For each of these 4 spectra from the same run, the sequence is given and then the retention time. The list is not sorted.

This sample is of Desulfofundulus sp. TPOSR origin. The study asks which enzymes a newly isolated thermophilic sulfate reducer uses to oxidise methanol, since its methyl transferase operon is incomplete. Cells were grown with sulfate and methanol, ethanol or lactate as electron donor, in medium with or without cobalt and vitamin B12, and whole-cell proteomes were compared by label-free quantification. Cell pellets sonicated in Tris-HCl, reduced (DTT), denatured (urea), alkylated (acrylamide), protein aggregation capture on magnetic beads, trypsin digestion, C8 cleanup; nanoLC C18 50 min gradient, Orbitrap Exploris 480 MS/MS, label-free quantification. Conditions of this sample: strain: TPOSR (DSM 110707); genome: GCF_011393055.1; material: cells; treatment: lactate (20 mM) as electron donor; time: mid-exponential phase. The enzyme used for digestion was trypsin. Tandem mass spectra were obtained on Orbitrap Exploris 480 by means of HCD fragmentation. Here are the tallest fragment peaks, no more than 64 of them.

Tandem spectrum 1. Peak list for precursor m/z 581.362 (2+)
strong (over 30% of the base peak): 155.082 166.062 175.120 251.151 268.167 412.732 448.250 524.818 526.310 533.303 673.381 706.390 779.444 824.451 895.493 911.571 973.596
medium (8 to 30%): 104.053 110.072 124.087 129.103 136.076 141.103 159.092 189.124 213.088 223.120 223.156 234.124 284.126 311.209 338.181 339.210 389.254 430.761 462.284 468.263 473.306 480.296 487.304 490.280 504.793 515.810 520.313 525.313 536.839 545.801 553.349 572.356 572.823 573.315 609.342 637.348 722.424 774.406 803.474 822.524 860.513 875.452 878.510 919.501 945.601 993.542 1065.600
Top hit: IHSVRLPGLVA [confident, 99%]
Peak assignments: 110.072: immonium H, 189.124: y(2), 223.156: a(2), 251.151: b(2), 268.167: internal LPG, 338.181: b(3), 430.761: b(8)(2+), 487.304: b(9)(2+), 515.810: y(10)-H2O(2+), 524.818: y(10)(2+), 536.839: b(10)(2+), 572.356: precursor-H2O(2+), 860.513: b(8), 911.571: y(9), 945.601: a(9), 973.596: b(9)
Retention time: 25.2 min

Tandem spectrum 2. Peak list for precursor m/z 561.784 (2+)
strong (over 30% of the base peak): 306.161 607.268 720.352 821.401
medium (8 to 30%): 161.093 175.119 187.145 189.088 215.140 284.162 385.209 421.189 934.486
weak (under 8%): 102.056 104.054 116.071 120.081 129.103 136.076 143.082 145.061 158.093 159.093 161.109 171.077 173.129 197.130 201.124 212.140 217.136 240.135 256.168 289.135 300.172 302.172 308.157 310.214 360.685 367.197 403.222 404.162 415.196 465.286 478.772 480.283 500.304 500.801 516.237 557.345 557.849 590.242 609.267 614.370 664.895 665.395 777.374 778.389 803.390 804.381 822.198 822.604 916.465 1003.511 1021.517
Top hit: TSITLWDMR [confident, 99%]
Peak assignments: 104.054: immonium M, 158.093: y(1)-NH3, 159.093: immonium W, 161.093: a(2), 171.077: b(2)-H2O, 173.129: internal SI-CO, 175.119: y(1), 187.145: internal IT-CO, 189.088: b(2), 197.130: internal IT-H2O, 201.124: internal SI, 215.140: internal IT, 284.162: b(3)-H2O, 289.135: y(2)-NH3, 300.172: internal LW, 302.172: b(3), 306.161: y(2), 385.209: b(4)-H2O, 403.222: b(4), 404.162: y(3)-NH3, 421.189: y(3), 590.242: y(4)-NH3, 607.268: y(4), 720.352: y(5), 803.390: y(6)-H2O, 804.381: y(6)-NH3, 821.401: y(6), 934.486: y(7), 1003.511: y(8)-H2O, 1021.517: y(8)
Retention time: 34.0 min

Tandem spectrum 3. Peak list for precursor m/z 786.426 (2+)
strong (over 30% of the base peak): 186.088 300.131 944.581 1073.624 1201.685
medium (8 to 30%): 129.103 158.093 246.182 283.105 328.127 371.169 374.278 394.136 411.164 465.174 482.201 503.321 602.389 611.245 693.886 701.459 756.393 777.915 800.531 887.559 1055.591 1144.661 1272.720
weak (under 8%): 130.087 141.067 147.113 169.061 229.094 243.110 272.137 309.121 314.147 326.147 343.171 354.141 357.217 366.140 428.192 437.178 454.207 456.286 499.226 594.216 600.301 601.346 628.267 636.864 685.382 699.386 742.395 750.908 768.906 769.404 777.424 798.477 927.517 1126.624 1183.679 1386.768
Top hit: ANNAGAEGSVVVEKVK [confident, 99%]
Peak assignments: 129.103: y(1)-H2O, 130.087: y(1)-NH3, 147.113: y(1), 158.093: a(2), 169.061: b(2)-NH3, 186.088: b(2), 229.094: internal NN, 243.110: internal NAG, 246.182: y(2), 272.137: a(3), 283.105: b(3)-NH3, 300.131: b(3), 314.147: internal NAGA, 343.171: a(4), 354.141: b(4)-NH3, 357.217: internal VEK, 371.169: b(4), 374.278: y(3), 411.164: b(5)-NH3, 428.192: b(5), 456.286: internal VVEK, 482.201: b(6)-NH3, 499.226: b(6), 503.321: y(4), 601.346: y(12)(2+), 602.389: y(5), 611.245: b(7)-NH3, 628.267: b(7), 636.864: y(13)(2+), 693.886: y(14)(2+), 701.459: y(6), 742.395: y(15)-NH3(2+), 750.908: y(15)(2+), 777.424: precursor-H2O(2+), 777.915: precursor-NH3(2+), 800.531: y(7), 887.559: y(8), 944.581: y(9), 1073.624: y(10), 1144.661: y(11), 1183.679: y(12)-H2O, 1201.685: y(12), 1272.720: y(13), 1386.768: y(14)
Retention time: 17.8 min

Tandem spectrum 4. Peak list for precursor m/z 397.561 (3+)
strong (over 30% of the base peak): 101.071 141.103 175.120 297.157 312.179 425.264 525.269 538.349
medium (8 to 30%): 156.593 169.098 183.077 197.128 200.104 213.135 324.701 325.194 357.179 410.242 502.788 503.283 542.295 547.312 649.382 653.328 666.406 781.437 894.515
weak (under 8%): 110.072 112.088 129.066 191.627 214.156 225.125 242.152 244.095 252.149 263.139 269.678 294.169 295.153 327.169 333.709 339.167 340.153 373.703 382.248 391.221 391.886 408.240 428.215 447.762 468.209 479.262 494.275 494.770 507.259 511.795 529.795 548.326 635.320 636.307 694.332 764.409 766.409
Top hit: PAQLDQLLHR [confident, 99%]
Peak assignments: 101.071: immonium Q, 110.072: immonium H, 112.088: immonium R-NH3, 141.103: a(2), 156.593: y(2)(2+), 169.098: b(2), 175.120: y(1), 200.104: internal AQ, 213.135: y(3)(2+), 214.156: internal QL-CO, 242.152: internal QL, 244.095: internal DQ, 269.678: y(4)(2+), 294.169: y(2)-H2O, 295.153: y(2)-NH3, 297.157: b(3), 312.179: y(2), 325.194: y(5)-NH3(2+), 333.709: y(5)(2+), 357.179: internal QLD, 382.248: a(4), 391.221: y(6)(2+), 391.886: precursor-NH3(3+), 408.240: y(3)-NH3, 410.242: b(4), 425.264: y(3), 428.215: internal AQLD, 447.762: y(7)(2+), 502.788: y(8)-H2O(2+), 503.283: y(8)-NH3(2+), 507.259: b(5)-H2O, 511.795: y(8)(2+), 525.269: b(5), 538.349: y(4), 547.312: y(9)(2+), 635.320: b(6)-H2O, 636.307: b(6)-NH3, 649.382: y(5)-NH3, 653.328: b(6), 666.406: y(5), 764.409: y(6)-NH3, 766.409: b(7), 781.437: y(6), 894.515: y(7)
Retention time: 28.2 min